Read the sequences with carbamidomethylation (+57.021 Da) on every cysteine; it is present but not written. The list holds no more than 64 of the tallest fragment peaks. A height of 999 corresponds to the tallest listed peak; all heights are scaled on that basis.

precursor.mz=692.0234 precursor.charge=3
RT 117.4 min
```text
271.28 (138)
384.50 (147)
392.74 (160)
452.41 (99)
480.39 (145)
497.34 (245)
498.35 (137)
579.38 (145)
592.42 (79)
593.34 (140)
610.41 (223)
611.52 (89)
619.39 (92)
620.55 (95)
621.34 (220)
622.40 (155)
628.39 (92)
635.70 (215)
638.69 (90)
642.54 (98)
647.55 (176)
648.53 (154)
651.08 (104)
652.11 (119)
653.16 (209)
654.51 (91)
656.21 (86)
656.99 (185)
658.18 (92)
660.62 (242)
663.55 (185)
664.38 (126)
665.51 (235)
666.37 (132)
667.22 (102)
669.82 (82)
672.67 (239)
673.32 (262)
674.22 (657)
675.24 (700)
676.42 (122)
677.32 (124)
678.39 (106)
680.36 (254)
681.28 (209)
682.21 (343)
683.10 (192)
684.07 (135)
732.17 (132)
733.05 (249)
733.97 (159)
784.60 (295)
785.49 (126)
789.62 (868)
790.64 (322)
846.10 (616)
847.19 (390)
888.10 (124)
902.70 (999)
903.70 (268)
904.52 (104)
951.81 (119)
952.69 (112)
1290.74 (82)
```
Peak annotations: none
First choice: not identified
Measured neutral mass: 2073.048 Da

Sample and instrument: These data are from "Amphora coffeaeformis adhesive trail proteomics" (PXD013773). This one is from Amphora coffeiformis. Sample details: material: adhesive trail material. The digestion used trypsin. Fragmentation type: CID. Expect fragment mass errors of up to 0.5 m/z.